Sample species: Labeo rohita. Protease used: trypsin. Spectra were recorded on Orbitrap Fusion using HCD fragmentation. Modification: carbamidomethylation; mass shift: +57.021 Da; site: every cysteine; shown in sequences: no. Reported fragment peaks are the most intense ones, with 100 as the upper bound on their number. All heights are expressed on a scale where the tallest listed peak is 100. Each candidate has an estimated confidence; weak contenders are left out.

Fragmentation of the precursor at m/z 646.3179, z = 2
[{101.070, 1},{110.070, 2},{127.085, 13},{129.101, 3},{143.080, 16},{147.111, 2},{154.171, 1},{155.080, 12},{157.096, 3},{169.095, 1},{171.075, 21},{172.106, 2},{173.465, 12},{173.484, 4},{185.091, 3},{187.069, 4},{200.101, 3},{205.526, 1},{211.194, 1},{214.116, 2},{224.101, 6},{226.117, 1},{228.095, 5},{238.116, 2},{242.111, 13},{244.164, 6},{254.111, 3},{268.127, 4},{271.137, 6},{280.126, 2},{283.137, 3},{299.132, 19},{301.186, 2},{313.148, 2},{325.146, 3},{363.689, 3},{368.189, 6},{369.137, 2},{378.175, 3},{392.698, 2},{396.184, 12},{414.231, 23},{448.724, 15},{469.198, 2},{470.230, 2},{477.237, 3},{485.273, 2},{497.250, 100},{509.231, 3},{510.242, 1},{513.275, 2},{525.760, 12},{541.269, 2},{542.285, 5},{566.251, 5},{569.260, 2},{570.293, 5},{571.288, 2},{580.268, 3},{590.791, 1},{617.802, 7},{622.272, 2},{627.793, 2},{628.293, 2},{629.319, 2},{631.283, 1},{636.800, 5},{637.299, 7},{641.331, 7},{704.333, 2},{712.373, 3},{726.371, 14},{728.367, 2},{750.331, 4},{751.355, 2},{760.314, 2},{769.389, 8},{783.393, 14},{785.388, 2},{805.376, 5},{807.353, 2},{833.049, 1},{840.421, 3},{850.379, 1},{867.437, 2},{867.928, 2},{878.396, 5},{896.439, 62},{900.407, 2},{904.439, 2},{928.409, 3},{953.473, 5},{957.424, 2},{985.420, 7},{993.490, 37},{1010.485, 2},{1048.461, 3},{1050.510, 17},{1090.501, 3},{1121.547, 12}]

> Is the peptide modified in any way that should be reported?
Yes, it bears oxidation on P2, oxidation on P6 and oxidation on P12.

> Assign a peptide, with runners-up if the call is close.
GP(+15.99)AGPP(+15.99)GPSGAP(+15.99)GPK 90%

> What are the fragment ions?
147.111 is y1 | 244.164 is y2 | 301.186 is y3 | 414.231 is y4 | 542.285 is y6 | 629.319 is y7 | 726.371 is y8 | 363.689 is y8^2 | 783.393 is y9 | 896.439 is y10 | 448.724 is y10^2 | 993.490 is y11 | 497.250 is y11^2 | 1050.510 is y12 | 525.760 is y12^2 | 1121.547 is y13 | 617.802 is y14^2 | 171.075 is b2 | 242.111 is b3 | 299.132 is b4 | 396.184 is b5 | 509.231 is b6 | 566.251 is b7 | 750.331 is b9 | 807.353 is b10 | 878.396 is b11 | 1048.461 is b13 | 129.101 is y1-18 | 224.101 is b3-18 | 378.175 is b5-18 | 143.080 is a2 | 214.116 is a3 | 271.137 is a4 | 368.189 is a5 | 127.085 is internal-GP-28 | 155.080 is internal-GP | 157.096 is internal-P(+15.99)A-28 | 185.091 is internal-P(+15.99)A | 226.117 is internal-AGP | 268.127 is internal-GPP(+15.99) | 313.148 is internal-PSGA | 325.146 is internal-GPP(+15.99)G

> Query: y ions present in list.
y1, y2, y3, y4, y6, y7, y8, y9, y10, y11, y12, y13 and y14.

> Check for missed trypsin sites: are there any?
None were missed.

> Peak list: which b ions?
b2, b3, b4, b5, b6, b7, b9, b10, b11 and b13.